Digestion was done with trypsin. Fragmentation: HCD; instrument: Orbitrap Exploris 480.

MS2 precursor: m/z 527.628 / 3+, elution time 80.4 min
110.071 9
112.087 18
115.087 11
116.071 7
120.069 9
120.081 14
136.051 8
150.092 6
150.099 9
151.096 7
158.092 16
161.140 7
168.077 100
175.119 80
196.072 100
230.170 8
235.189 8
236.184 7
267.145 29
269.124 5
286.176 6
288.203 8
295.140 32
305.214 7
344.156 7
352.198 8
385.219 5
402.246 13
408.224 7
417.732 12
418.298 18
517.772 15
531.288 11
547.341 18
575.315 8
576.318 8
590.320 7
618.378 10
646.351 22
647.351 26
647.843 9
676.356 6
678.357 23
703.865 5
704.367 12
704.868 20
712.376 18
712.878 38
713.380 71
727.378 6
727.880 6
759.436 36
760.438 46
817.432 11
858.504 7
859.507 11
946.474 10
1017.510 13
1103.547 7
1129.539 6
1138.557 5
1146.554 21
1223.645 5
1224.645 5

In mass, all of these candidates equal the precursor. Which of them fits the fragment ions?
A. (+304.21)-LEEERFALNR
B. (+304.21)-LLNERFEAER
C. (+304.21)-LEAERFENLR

Answer: C

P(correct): 0.99
Assignments: 175.119 [y1]; 288.203 [y2]; 402.246 [y3]; 531.288 [y4]; 678.357 [y5]; 417.732 [y6++]; 517.772 [y8++]; 418.298 [b1]; 547.341 [b2]; 618.378 [b3]; 590.320 [b7++]; 158.092 [y1-NH3]; 385.219 [y3-NH3]; 817.432 [y6-NH3]; 946.474 [y7-NH3]; 1017.510 [y8-NH3]; 1146.554 [y9-NH3]; 112.087 [R-NH3 immonium]; 120.081 [F immonium]; 305.214 [cleaved tag]